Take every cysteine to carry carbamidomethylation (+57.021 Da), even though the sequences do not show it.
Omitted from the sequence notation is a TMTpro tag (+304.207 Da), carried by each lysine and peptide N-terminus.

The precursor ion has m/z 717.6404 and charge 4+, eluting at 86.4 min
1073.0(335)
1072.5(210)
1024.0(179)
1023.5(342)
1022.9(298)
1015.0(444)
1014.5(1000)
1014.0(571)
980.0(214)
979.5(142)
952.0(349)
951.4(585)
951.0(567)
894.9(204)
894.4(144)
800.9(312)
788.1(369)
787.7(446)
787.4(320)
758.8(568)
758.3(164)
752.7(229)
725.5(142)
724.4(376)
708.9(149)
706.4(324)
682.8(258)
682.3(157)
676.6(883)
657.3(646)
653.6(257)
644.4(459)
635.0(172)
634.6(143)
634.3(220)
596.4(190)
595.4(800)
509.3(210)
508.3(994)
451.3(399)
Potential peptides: {"YTINAAVAQGIDHELGSVESGK": "99%"}
Modifications: only the fixed ones; Formula: C113[13C]14H205N29[15N]4O41; Theoretical neutral mass: 2866.5322 Da; Error: +0.1 ppm; Bonds covered: 12 of 21; Protein's organism: Streptomyces formicae
Marked peaks: 451.3 = y1, 508.3 = y2, 509.3 = y2 M+1, 595.4 = y3, 596.4 = y3 M+1, 644.4 = y16+++, 682.3 = b3, 724.4 = y4, 725.5 = y4 M+1, 788.1 = y12++, 800.9 = y21+++, 894.9 = b14++, 951.4 = b15++, 980.0 = b16++, 1023.5 = b17++, 1073.0 = b18++

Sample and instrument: The sample under study is from Streptomyces formicae. Protein digestion was performed with trypsin. For these measurements the instrument was Orbitrap Eclipse and fragmentation was done by CID. MS2 resolution: low (0.5 m/z tolerance).